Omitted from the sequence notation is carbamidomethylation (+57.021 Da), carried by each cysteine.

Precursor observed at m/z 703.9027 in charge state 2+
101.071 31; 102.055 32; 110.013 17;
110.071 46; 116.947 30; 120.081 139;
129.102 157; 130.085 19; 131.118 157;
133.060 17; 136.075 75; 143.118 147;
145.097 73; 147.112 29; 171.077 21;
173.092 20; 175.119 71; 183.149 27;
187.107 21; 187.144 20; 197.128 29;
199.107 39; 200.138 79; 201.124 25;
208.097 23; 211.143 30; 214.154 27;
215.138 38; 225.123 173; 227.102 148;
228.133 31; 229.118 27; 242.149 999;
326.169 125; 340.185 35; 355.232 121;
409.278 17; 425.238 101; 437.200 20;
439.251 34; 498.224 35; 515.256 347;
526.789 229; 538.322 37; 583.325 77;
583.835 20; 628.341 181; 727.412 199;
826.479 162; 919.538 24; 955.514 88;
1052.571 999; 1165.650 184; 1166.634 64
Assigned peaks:
immonium Q 101.071
immonium E 102.055
y1 175.119
internal LP-CO 183.149
internal PE-CO 199.107
internal EV-CO 201.124
internal LP 211.143
a2 214.154
b2-NH3 225.123
internal PE 227.102
internal EV 229.118
b2 242.149
internal PEV 326.169
internal LPE 340.185
b3 355.232
internal VVLP 409.278
internal PEVV 425.238
internal LPEV 439.251
y5-NH3 498.224
y5 515.256
y10++ 526.789
internal PEVVL 538.322
y11++ 583.325
y6 628.341
y7 727.412
y8 826.479
y9 955.514
y10 1052.571
y11 1165.650
Match: LQLPEVVLPGGER
How sure: 99%
Modified residues: none
Chemical formula: C63H107N17O19
Error: -1.5 ppm
Bonds covered: 8 of 12
Protein's organism: Dictyostelium discoideum
Measured neutral mass: 1405.791 Da

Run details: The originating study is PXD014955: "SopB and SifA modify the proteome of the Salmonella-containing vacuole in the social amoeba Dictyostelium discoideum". The study's record names Dictyostelium discoideum and Salmonella enterica subsp. enterica serovar Typhimurium str. 14028S. The sample: fraction: gel slice 2. The protease used was trypsin. Acquired on Q Exactive with HCD.